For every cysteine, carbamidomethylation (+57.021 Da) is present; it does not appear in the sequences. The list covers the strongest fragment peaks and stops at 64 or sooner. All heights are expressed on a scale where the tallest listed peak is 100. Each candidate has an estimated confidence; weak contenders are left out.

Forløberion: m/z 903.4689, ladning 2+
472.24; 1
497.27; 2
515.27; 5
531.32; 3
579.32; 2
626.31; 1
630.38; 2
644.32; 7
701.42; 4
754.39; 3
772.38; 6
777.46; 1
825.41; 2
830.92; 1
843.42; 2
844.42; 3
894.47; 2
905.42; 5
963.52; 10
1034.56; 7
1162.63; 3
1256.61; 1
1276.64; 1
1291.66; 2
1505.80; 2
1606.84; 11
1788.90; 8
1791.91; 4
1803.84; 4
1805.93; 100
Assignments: y5 531.32; y6 630.38; y7 701.42; y9 963.52; y10 1034.56; y11 1162.63; y12 1291.66; y13 1505.80; y14 1606.84; b4 515.27; b5 644.32; b6 772.38; b7 843.42; b4-H2O 497.27; b5-H2O 626.31; b7-H2O 825.41; prec-H2O++ 894.47; prec 1805.93; internal K[hydroxyisobutyryl]EQ 472.24
Putative peptide: AQTK[hydroxyisobutyryl]EQADFAVEALAK
Certainty: 0.90
Modified residues: hydroxyisobutyrylation on K4
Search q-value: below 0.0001
Protein match: Myosin-10 (Myh10, Q61879)
Position in protein: 411-426
Neutral mass: 1804.923 Da
Order not fixed by the main ion series: A1-Q2, D8-F9, E12-K16

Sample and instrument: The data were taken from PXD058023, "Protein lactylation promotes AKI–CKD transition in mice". Sample source (organism): Mus musculus. Sample details: material: kidney. The proteins were cleaved with trypsin. Data acquired on timsTOF Pro. The software merged each recognised isotope cluster into one peak at charge 1.